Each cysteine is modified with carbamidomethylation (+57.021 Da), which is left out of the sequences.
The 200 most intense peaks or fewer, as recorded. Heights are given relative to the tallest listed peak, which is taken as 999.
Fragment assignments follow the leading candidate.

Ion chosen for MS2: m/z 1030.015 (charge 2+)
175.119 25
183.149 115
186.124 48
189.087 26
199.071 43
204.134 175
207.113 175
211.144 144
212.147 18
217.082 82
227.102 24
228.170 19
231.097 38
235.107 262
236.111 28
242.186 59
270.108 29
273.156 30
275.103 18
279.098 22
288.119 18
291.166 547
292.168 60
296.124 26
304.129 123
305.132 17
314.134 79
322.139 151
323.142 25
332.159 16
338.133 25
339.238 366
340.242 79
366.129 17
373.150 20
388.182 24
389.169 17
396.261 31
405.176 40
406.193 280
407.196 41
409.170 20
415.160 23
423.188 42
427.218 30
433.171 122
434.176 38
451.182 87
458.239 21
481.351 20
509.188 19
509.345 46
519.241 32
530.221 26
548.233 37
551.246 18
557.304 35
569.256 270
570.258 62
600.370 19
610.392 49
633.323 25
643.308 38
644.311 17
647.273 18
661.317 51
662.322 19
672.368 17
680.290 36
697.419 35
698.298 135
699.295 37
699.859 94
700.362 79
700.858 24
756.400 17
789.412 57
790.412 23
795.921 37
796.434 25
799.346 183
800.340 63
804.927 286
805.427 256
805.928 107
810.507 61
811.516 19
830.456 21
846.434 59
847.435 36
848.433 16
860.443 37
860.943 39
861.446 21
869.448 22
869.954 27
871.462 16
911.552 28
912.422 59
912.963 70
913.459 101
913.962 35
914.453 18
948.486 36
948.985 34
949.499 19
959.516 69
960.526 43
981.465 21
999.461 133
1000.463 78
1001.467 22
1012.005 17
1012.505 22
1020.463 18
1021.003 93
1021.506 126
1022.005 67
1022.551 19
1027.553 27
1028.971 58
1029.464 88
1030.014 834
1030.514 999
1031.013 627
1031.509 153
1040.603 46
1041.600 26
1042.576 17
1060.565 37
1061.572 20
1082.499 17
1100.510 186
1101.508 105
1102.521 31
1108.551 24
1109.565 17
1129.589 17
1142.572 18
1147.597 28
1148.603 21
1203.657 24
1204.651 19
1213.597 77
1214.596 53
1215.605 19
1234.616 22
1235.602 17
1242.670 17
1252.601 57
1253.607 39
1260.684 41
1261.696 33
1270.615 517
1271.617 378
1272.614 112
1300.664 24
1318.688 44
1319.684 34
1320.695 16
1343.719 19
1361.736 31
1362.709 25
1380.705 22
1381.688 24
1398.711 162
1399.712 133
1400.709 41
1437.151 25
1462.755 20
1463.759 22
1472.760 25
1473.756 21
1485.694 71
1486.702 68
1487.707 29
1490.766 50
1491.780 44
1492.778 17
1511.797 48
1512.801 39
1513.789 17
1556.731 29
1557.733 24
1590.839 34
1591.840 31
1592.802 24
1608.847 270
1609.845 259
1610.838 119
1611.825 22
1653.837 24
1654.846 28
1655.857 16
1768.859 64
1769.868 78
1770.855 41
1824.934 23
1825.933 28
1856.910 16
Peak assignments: y2 (204.134), y3 (291.166), y4 (406.193), y5 (569.256), y6 (698.298), y7 (799.346), y8 (912.422), y9 (999.461), y10 (1100.510), y11 (1213.597), y12 (1270.615), y13 (1398.711), y13(2+) (699.859), y14 (1511.797), y14(2+) (756.400), y15 (1608.847), y15(2+) (804.927), y16(2+) (869.448), y17 (1824.934), y17(2+) (912.963), y18(2+) (948.486), b2 (235.107), b3 (322.139), b4 (451.182), b5 (548.233), b6 (661.317), b7 (789.412), b8 (846.434), b9 (959.516), b10 (1060.565), b11 (1147.597), b12 (1260.684), b13 (1361.736), b14 (1490.766), b15 (1653.837), b16 (1768.859), y2-18 (186.124), y3-18 (273.156), y4-18 (388.182), y4-17 (389.169), y5-18 (551.246), y6-18 (680.290), y10-18 (1082.499), y12-18 (1252.601), y13-18 (1380.705), y13-17 (1381.688), y15-18 (1590.839), y15-18(2+) (795.921), y16-18(2+) (860.443), b3-18 (304.129), b4-18 (433.171), b5-18 (530.221), b6-18 (643.308), b11-18 (1129.589), b12-18 (1242.670), b13-18 (1343.719), b13-18(2+) (672.368), b14-18 (1472.760), a2 (207.113), a4 (423.188), a6 (633.323), parent-18(2+) (1021.003), parent-17(2+) (1021.506), parent(2+) (1030.014), int. PL-28 (183.149), int. TS (189.087), int. SE-18 (199.071), int. PL (211.144), int. SE (217.082), int. EP (227.102), int. TE (231.097), int. LK (242.186), int. ASE-18 (270.108), int. YD (279.098), int. ASE (288.119), int. SEP-18 (296.124), int. SEP (314.134), int. PLK (339.238), int. YDS (366.129), int. PLKG (396.261), int. SEPL (427.218), int. TEYD (509.188), int. PLKGL (509.345), int. PLKGLT (610.392), int. PL iso1 (212.147), b2 iso1 (236.111), y3 iso1 (292.168), b3-18 iso1 (305.132), b3 iso1 (323.142), int. PLK iso1 (340.242), y4 iso1 (407.196), b4-18 iso1 (434.176), y5 iso1 (570.258), b6-18 iso1 (644.311), b6 iso1 (662.322), y6 iso1 (699.295), y13(2+) iso1 (700.362), y13(2+) iso2 (700.858), b7 iso1 (790.412), y15(2+) iso1 (805.427), y15(2+) iso2 (805.928), b8 iso1 (847.435), b8 iso2 (848.433), y16-18(2+) iso1 (860.943), y16-18(2+) iso2 (861.446), y16(2+) iso1 (869.954), y17(2+) iso1 (913.459), y17(2+) iso2 (913.962), y18(2+) iso1 (948.985), b9 iso1 (960.526), y9 iso1 (1000.463), y9 iso2 (1001.467), parent-17(2+) iso1 (1022.005), parent(2+) iso1 (1030.514), parent(2+) iso2 (1031.013), parent(2+) iso3 (1031.509), b10 iso1 (1061.572), y10 iso1 (1101.508), y10 iso2 (1102.521), b11 iso1 (1148.603), y11 iso1 (1214.596), y11 iso2 (1215.605), y12-18 iso1 (1253.607), b12 iso1 (1261.696), y12 iso1 (1271.617), y12 iso2 (1272.614), y13 iso1 (1399.712), y13 iso2 (1400.709), b14-18 iso1 (1473.756), b14 iso1 (1491.780), b14 iso2 (1492.778), y14 iso1 (1512.801), y15-18 iso1 (1591.840), y15 iso1 (1609.845), y15 iso2 (1610.838), b15 iso1 (1654.846), b15 iso2 (1655.857), b16 iso1 (1769.868), y17 iso1 (1825.933)
Plausible peptides:
1) YASEPLKGLTSLTEYDSGK - very strong, 99%
Modifications: none | Formula: C91H143N21O33 | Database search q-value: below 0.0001 | Source protein: NADH:ubiquinone oxidoreductase 41 kD complex I subunit (nuoE, Q5LPR9) | Stretches of unproven order: G18-K19

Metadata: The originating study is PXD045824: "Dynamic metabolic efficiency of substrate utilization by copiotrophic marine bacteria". The study covers Alteromonas macleodii and Ruegeria pomeroyi DSS-3. Recorded for this sample: strain: DSS-3; material: cells; medium: glucose + acetate. The protein sample was treated with trypsin for digestion. The spectra were recorded on Orbitrap Fusion.